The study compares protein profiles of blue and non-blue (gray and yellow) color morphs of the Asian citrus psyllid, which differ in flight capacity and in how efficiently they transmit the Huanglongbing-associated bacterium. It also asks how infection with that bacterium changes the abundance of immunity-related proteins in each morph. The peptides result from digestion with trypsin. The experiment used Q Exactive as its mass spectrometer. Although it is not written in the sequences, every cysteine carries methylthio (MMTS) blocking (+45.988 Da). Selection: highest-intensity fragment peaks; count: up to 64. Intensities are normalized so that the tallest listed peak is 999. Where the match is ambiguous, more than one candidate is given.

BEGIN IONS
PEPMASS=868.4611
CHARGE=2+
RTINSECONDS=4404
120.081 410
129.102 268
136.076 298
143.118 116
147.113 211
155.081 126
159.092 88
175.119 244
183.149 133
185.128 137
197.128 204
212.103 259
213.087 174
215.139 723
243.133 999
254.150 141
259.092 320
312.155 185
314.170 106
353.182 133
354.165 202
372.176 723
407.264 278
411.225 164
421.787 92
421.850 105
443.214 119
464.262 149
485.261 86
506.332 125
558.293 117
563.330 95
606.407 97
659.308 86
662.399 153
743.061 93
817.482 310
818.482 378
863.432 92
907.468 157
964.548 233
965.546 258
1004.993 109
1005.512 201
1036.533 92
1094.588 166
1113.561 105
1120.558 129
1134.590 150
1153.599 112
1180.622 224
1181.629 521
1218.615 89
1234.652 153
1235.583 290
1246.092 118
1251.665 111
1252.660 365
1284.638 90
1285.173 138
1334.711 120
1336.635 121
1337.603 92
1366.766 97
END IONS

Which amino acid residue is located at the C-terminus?
K, that is, lysine.

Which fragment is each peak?
120.081 -> imm(F), 129.102 -> y1-H2O, 147.113 -> y1, 215.139 -> a2, 243.133 -> b2, 312.155 -> int(PDV), 314.170 -> int(ELA), 354.165 -> b3-H2O, 372.176 -> b3, 407.264 -> y3, 411.225 -> int(PDVV), 443.214 -> int(EELA), 485.261 -> b4, 506.332 -> y4, 558.293 -> int(PDVVF), 817.482 -> y7, 964.548 -> y8, 965.546 -> y8 iso1, 1180.622 -> y10, 1251.665 -> y11

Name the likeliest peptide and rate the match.
IEELASEFPDVVFLK - 0.99

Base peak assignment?
m/z 243.133 is labelled b2, which refers to the first 2 residues (IE), charge 1+.

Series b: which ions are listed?
b2, b3 and b4.

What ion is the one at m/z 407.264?
At m/z 407.264: y3, corresponding to the last 3 residues (FLK), charge 1+.

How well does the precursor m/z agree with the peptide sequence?
The deviation from the calculated m/z of 868.4613 is -0.2 ppm.